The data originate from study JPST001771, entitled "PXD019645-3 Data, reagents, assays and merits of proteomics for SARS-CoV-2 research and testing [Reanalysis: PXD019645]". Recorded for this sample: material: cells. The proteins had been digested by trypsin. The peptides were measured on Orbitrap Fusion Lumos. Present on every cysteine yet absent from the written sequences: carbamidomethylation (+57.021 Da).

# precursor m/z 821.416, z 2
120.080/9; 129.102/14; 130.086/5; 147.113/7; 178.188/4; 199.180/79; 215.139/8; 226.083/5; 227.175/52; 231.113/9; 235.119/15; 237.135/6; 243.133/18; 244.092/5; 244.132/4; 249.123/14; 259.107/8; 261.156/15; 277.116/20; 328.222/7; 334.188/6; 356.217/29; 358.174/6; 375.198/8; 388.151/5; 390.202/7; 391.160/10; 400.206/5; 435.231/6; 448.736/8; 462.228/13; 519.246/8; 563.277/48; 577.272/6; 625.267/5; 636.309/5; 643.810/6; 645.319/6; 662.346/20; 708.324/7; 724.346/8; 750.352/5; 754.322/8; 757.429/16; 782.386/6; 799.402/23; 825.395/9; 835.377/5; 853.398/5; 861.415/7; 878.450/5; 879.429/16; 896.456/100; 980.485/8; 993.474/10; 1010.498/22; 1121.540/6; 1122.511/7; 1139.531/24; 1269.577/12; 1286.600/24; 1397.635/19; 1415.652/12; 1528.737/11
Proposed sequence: ILEFENPHVTSNNK
Est. probability: 0.99
Close rivals: n/a
Theoretical neutral mass: 1640.8158 Da; Bonds covered: 13 of 13; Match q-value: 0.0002
Explained peaks: immonium F = 120.080, y(1)-H2O = 129.102, y(1)-NH3 = 130.086, y(1) = 147.113, a(2) = 199.180, int(LE-CO) = 215.139, int(EN-H2O) = 226.083, b(2) = 227.175, int(PH) = 235.119, int(HV) = 237.135, int(LE) = 243.133, int(EN) = 244.092, int(EF-CO) = 249.123, int(EF-H2O) = 259.107, y(2) = 261.156, int(EF) = 277.116, a(3) = 328.222, int(PHV) = 334.188, b(3) = 356.217, y(3)-NH3 = 358.174, y(3) = 375.198, int(LEF) = 390.202, int(FEN) = 391.160, y(7)++ = 400.206, int(PHVT) = 435.231, y(8)++ = 448.736, y(4) = 462.228, int(LEFE) = 519.246, y(5) = 563.277, int(PHVTSN) = 636.309, y(11)++ = 643.810, y(6)-NH3 = 645.319, y(6) = 662.346, y(12)++ = 708.324, y(7) = 799.402, y(8)-H2O = 878.450, y(8)-NH3 = 879.429, y(8) = 896.456, b(8) = 980.485, y(9)-NH3 = 993.474, y(9) = 1010.498, y(10)-H2O = 1121.540, y(10)-NH3 = 1122.511, y(10) = 1139.531, y(11)-NH3 = 1269.577, y(11) = 1286.600, y(12)-H2O = 1397.635, y(12) = 1415.652, y(13) = 1528.737